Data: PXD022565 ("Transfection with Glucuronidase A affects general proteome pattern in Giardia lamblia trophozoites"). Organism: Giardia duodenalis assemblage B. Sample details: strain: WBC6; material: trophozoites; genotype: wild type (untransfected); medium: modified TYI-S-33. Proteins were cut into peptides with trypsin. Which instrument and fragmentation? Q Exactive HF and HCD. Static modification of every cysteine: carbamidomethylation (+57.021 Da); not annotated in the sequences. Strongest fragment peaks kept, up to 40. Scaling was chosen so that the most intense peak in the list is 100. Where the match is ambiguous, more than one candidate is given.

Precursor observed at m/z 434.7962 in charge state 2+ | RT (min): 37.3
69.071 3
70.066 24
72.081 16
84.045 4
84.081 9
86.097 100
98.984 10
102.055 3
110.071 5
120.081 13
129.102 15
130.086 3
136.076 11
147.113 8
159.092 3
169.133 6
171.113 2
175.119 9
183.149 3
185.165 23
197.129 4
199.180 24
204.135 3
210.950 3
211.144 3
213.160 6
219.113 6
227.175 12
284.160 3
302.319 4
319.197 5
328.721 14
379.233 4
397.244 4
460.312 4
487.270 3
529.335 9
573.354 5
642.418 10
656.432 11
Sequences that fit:
- LILPITAK (0.95)
Cleavages seen: 4 of 7 | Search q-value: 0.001 | Protein: MSP domain-containing protein (QR46_2122, A0A132NW41) | Location: 1498-1505 | Precursor neutral mass: 867.578 Da
Assigned peaks:
70.066  immonium P
84.081  immonium K-NH3
86.097  immonium L/I
129.102  y1-H2O+
130.086  y1-NH3+
147.113  y1+
183.149  internal LP-CO
199.180  a2+
211.144  internal LP
227.175  b2+
319.197  y3+
529.335  y5+
642.418  y6+